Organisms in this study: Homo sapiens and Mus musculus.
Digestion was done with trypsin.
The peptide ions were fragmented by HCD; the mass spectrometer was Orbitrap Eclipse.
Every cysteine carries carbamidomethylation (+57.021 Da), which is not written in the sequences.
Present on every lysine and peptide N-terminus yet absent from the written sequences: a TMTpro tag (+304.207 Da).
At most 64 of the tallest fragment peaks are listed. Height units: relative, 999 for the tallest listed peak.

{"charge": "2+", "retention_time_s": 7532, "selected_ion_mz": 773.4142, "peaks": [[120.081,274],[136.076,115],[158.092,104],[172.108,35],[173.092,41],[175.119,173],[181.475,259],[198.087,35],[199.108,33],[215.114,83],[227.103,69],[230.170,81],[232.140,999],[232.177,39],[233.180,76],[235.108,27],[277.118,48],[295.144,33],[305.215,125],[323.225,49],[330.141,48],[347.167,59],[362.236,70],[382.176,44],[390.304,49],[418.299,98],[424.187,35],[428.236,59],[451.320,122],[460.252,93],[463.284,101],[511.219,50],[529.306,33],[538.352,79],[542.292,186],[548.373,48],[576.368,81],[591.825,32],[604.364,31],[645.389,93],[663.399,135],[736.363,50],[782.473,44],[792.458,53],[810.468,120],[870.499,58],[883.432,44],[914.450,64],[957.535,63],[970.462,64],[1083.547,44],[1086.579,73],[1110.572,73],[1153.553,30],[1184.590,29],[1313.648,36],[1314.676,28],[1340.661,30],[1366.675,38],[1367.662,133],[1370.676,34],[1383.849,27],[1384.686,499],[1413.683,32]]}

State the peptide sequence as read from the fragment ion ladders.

The uncharged mass of the precursor at m/z 773.4142 (2+) is 1544.814 Da.

Starting from water plus a proton (19.018), the y series reads from the C-terminus:
y1 175.119: +156.101 = R
y2 232.140: +57.021 = G
y3 347.167: +115.027 = D
y4 460.252: +113.085 = L/I
y6 736.363: +276.111 = a gap that fits E + F (order open)
y7 883.432: +147.069 = F
y8 970.462: +87.030 = S
y9 1083.547: +113.085 = L/I
y10 1184.590: +101.043 = T
From the final y ion to the whole peptide (MH+): 361.23 = G with the terminal +304.21

Here is the b series, read from the N-terminus and starting from a proton (1.007):
b1 362.236: +361.229 = G with the terminal +304.21
b2 463.284: +101.048 = T
b3 576.368: +113.084 = L/I
b4 663.399: +87.031 = S
b5 810.468: +147.069 = F
b6 957.535: +147.067 = F
b7 1086.579: +129.044 = E

GTISFFEIDGR matches; calculated mass 1544.816 Da. These steps cannot tell L from I.

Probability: 0.99
Peak identities: 120.081 [F immonium] | 158.092 [y1-17] | 175.119 [y1] | 215.114 [y2-17] | 232.140 [y2] | 235.108 [internal SF] | 277.118 [internal FE] | 295.144 [internal FF] | 305.215 [whole tag] | 330.141 [y3-17] | 347.167 [y3] | 362.236 [b1] | 382.176 [internal SFF] | 424.187 [internal FFE] | 460.252 [y4] | 463.284 [b2] | 511.219 [internal SFFE] | 548.373 [a3] | 576.368 [b3] | 645.389 [b4-18] | 663.399 [b4] | 736.363 [y6] | 782.473 [a5] | 792.458 [b5-18] | 810.468 [b5] | 883.432 [y7] | 957.535 [b6] | 970.462 [y8] | 1083.547 [y9] | 1086.579 [b7] | 1184.590 [y10]